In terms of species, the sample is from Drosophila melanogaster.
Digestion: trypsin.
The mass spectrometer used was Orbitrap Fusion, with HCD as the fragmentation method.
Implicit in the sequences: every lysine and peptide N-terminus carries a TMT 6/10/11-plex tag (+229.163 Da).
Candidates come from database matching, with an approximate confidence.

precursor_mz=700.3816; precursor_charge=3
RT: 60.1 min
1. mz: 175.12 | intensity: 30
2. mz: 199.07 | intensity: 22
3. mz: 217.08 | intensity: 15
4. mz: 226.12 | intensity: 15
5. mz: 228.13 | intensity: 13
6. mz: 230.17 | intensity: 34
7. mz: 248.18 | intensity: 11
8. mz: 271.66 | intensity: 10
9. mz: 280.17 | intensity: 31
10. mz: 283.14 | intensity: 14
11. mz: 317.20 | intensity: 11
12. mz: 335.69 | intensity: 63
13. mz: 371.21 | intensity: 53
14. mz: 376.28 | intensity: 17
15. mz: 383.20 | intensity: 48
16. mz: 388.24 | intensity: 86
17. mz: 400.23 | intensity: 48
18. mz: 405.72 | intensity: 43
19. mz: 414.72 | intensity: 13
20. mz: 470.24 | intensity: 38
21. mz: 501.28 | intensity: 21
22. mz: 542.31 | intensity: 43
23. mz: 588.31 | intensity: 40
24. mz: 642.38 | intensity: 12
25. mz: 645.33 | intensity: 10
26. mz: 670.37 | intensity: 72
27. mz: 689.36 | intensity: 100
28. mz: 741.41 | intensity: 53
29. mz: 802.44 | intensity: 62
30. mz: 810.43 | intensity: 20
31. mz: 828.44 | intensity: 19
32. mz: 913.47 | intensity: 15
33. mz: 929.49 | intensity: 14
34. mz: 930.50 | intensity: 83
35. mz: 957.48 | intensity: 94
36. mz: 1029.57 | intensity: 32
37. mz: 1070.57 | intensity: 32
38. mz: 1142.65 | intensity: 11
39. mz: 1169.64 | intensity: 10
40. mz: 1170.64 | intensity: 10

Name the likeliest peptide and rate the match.
SAPGQASELVQITSTPQR
How sure: 99%

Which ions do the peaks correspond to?
- 175.12: y1
- 400.23: y3
- 501.28: y4
- 588.31: y5
- 689.36: y6
- 802.44: y7
- 930.50: y8
- 1029.57: y9
- 1142.65: y10
- 317.20: b1
- 388.24: b2
- 542.31: b4
- 670.37: b5
- 741.41: b6
- 828.44: b7
- 957.48: b8
- 1070.57: b9
- 1169.64: b10
- 383.20: y3-NH3
- 913.47: y8-NH3
- 810.43: b7-H2O
- 642.38: a5
- 929.49: a8
- 199.07: internal-SE-H2O
- 217.08: internal-SE
- 226.12: internal-PQ
- 228.13: internal-VQ
- 283.14: internal-PGQ
- 230.17: tag ion
- 1170.64: b10 isotope